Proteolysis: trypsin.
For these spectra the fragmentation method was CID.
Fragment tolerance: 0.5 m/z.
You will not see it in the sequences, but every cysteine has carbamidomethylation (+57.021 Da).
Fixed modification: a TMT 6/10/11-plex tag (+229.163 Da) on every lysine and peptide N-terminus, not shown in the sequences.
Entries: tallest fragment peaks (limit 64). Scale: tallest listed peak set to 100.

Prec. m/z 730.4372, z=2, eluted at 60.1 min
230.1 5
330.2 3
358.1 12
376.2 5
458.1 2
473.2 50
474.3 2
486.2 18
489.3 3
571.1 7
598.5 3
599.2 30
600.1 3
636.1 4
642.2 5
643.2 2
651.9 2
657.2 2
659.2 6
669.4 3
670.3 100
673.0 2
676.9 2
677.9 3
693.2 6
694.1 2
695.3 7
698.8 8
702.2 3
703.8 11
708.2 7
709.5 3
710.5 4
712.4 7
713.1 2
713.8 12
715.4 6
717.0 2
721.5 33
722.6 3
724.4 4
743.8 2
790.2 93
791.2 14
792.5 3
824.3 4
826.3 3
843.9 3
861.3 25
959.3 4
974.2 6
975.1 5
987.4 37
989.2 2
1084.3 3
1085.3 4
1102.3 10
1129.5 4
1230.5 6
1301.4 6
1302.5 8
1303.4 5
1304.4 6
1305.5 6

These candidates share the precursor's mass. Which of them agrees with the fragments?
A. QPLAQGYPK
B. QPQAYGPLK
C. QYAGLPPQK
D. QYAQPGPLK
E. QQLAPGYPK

Result: E, QQLAPGYPK. Number of matched b and y ions: 9 for A, 6 for B, 5 for C, 6 for D and 15 for E.

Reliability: 0.99
Annotation: a1 = 330.2, b1 = 358.1, y1 = 376.2, a2 = 458.1, y2 = 473.2, y2 13C = 474.3, b2 = 486.2, a3 = 571.1, b3 = 599.2, b3 13C = 600.1, y3 = 636.1, a4 = 642.2, b4 = 670.3, y4 = 693.2, y4 13C = 694.1, precursor-18(2+) = 721.5, y5 = 790.2, y5 13C = 791.2, b6 = 824.3, y6 = 861.3, b7 = 987.4, y8 = 1102.3